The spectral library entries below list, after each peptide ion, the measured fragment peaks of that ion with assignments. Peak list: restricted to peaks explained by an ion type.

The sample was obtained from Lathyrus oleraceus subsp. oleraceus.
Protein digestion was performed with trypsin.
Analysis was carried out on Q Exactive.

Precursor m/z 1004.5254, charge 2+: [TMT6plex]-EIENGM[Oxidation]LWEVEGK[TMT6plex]
230.170[100.0] whole tag,359.213[81.2] b1
433.297[44.4] y2,331.217[35.6] a1
601.339[34.2] b3,855.443[33.9] b6-CH4SO
472.297[27.9] b2,661.408[25.8] y4
1283.647[23.6] b9-CH4SO,772.404[22.4] b5
790.451[21.1] y5,562.339[20.5] y3
968.529[20.3] b7-CH4SO,972.530[19.4] prec-CH4SO^2
715.383[18.1] b4,444.302[17.0] a2
376.276[15.6] y1,687.387[14.3] a4
976.529[13.6] y6,1089.621[10.8] y7
1343.720[9.3] y10-CH4SO,1154.610[8.7] b8-CH4SO
Match confidence: 0.99

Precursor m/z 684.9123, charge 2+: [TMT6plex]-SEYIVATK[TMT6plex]
230.170[100.0] whole tag,609.308[63.0] b3
722.392[53.2] b4,446.245[49.9] b2
1368.817[41.2] prec,376.276[32.1] y1
548.361[30.4] y3,821.461[24.8] b5
581.313[22.6] a3,647.430[19.6] y4
317.202[17.4] b1,418.249[17.4] a2
477.323[17.2] y2,892.501[14.2] b6
694.398[14.0] a4,760.513[12.0] y5
289.207[10.8] a1,923.579[5.7] y6
136.076[4.6] imm(Y)
Match confidence: 0.99

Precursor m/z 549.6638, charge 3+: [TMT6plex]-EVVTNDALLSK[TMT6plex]
887.467[100.0] b6,463.308[97.8] y2
557.350[82.6] b3,458.281[66.0] b2
576.392[58.2] y3,376.276[33.4] y1
658.397[32.5] b4,359.212[30.2] b1
230.170[29.8] whole tag,958.504[29.1] b7
640.386[21.2] b4-H2O,331.125[15.8] int(TND)
689.475[13.3] y4,430.286[11.2] a2
772.440[9.7] b5,230.077[8.3] int(ND)
529.355[7.6] a3,869.457[7.1] b6-H2O
331.218[6.8] a1,870.441[6.4] b6-NH3
216.098[6.3] int(TN),754.429[5.2] b5-H2O
930.510[4.7] a7,198.087[3.0] int(TN-H2O)
Match confidence: 0.99

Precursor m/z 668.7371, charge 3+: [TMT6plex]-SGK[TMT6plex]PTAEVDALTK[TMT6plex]
230.170[100.0] whole tag,1343.754[46.6] b9
376.276[37.8] y1,2004.204[33.4] prec
1129.660[21.0] b7,1414.800[16.9] b10
1101.667[15.2] a7,776.469[11.2] y5
477.324[9.3] y2,661.444[9.3] y4
972.623[8.2] a6,317.202[7.0] b1
1000.619[5.6] b6,465.296[5.1] b5^2
731.481[4.6] b3
Match confidence: 0.99

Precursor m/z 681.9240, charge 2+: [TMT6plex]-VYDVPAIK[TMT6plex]
607.329[100.0] b3,230.170[77.9] whole tag
657.449[54.5] y4,376.275[36.2] y1
329.239[23.8] b1,301.244[23.4] a1
706.397[18.3] b4,1362.839[18.3] prec
489.360[15.5] y2,756.517[13.1] y5
492.302[9.2] b2,1034.609[8.2] y7
874.486[7.9] b6,560.396[5.5] y3
169.097[5.3] int(PA),136.076[5.0] imm(Y)
678.401[4.7] a4,803.449[3.0] b5
464.308[2.8] a2,871.545[2.7] y6
987.573[2.5] b7,279.098[2.5] int(YD)
378.166[2.1] int(YDV),141.102[2.1] int(PA-CO)
Match confidence: 0.99